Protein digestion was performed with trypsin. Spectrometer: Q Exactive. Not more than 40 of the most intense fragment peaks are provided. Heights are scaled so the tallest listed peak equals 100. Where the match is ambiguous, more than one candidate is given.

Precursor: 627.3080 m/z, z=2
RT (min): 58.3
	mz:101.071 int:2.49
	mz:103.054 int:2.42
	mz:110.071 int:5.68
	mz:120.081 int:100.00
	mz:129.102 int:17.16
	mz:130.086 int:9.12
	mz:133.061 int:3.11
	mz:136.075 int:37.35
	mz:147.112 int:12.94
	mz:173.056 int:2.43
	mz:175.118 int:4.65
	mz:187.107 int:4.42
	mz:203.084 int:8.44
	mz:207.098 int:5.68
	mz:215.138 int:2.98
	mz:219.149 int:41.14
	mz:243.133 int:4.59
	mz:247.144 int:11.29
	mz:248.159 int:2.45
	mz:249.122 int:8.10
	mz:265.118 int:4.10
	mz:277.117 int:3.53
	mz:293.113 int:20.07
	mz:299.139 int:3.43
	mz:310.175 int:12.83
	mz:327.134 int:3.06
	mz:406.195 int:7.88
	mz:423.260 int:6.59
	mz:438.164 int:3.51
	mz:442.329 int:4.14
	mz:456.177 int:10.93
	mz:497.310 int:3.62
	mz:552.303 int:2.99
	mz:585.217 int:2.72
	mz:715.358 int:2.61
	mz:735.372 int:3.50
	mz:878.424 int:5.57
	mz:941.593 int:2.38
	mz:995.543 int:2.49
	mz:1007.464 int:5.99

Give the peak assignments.
147.112 y1+ +K, 310.175 y2+ +Y, 423.260 y3+ +L, 552.303 y4+ +E, 715.358 y5+ +Y, 878.424 y6+ +Y, 1007.464 y7+ +E, 247.144 b2+ +VF, 129.102 y1-H2O+, 130.086 y1-NH3+, 219.149 a2+, 215.138 EL-CO internal, 243.133 EL internal, 249.122 FE-CO internal, 265.118 EY-CO internal, 277.117 FE internal, 293.113 EY internal, 299.139 YY-CO internal, 327.134 YY internal, 406.195 YEL internal, 438.164 EYY-H2O internal, 456.177 EYY internal, 585.217 EYYE internal, 120.081 F immonium, 136.075 Y immonium

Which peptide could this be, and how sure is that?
{"VFEYYELYK": "99%"}

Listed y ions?
y1, y2, y3, y4, y5, y6 and y7.

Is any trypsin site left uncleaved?
Zero.